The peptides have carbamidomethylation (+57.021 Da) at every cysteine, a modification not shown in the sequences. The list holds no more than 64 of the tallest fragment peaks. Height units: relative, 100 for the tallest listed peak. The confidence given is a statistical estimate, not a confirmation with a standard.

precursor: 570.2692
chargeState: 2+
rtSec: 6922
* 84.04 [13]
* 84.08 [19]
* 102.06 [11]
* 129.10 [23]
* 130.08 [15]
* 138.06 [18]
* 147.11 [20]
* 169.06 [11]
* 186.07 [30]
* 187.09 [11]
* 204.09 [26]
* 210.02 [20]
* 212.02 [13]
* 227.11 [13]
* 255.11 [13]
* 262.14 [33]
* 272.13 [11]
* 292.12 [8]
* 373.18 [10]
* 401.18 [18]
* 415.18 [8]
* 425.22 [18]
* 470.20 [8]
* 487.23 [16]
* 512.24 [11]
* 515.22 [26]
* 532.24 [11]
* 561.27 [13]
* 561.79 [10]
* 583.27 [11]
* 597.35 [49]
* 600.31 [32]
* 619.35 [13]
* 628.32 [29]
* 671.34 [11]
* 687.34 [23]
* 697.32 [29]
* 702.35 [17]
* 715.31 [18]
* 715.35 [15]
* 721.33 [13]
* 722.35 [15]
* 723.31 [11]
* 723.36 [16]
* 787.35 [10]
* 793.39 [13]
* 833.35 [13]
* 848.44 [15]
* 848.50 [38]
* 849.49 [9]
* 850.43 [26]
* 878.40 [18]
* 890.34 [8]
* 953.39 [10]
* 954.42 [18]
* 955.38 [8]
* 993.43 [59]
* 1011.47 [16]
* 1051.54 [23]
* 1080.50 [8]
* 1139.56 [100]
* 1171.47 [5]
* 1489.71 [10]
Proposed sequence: RDENISYDK
Chance of being right: 0.90
Formula: C47H74N14O19
Calculated mass: 1138.5255 Da
Error: -1.4 ppm
Backbone bonds with an ion: 7 of 8
Source protein: Cordon-bleu protein-like 1 isoform X1 (cobll1.L, A0A8J0TW57)
Position in protein: 980-988
Protein's organism: Xenopus laevis
Order not shown by the fragments: R1-D2
Peak identities: 84.04 Imm-E-H2O, 84.08 Imm-K-NH3, 129.10 y1-H2O, 130.08 y1-NH3, 147.11 y1, 255.11 b2-NH3, 262.14 y2, 272.13 b2, 373.18 a3, 401.18 b3, 425.22 y3, 487.23 a4, 512.24 y4, 515.22 b4, 561.27 parent-H2O^2+, 600.31 a5, 628.32 b5, 687.34 a6, 697.32 b6-H2O, 715.35 b6, 721.33 y6-H2O, 722.35 y6-NH3, 878.40 b7, 993.43 b8

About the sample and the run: In terms of species, the sample is from Xenopus laevis. The sample was digested using trypsin.